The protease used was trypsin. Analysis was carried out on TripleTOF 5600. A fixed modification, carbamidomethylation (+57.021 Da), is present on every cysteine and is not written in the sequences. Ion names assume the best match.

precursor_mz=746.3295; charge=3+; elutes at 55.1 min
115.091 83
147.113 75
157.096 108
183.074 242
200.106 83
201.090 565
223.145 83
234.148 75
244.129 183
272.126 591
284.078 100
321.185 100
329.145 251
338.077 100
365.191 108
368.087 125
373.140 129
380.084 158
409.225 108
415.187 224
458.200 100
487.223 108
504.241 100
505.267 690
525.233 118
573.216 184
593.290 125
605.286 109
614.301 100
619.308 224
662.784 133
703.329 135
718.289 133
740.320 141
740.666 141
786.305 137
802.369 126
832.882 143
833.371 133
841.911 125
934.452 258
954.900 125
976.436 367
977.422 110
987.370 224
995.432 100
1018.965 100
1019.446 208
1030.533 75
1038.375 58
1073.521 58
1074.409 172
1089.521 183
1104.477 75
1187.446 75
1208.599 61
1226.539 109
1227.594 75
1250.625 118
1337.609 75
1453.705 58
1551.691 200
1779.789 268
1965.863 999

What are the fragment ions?
147.113 is y1 +K, 234.148 is y2 +S, 505.267 is y5 +PSS, 619.308 is y6 +N, 786.305 is y7 +S(ph), 987.370 is y9 +SN, 1074.409 is y10 +S, 662.784 is y12(2+) +HL, 1551.691 is y14 +VQ, 832.882 is y15(2+) +I, 1779.789 is y16 +D, 1965.863 is y18 +GE, 1018.965 is y19(2+) +A, 201.090 is b2 +(ac)-SA, 272.126 is b3 +A, 329.145 is b4 +G, 573.216 is b6 +ED, 1250.625 is b12, 1337.609 is b13 +S, 802.369 is y8-H3PO4, 976.436 is y10-H3PO4, 1089.521 is y11-H3PO4, 718.289 is y13-NH3(2+), 1453.705 is y14-H3PO4, 934.452 is y18-H3PO4(2+), 183.074 is b2-H2O, 244.129 is a3, 740.320 is prec-H2O(3+), 740.666 is prec-NH3(3+), 200.106 is internal-AAG, 415.187 is internal-GEDI

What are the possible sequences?
(ac)-SAAGEDIVQHLSSNS(ph)NPSSSK (98%)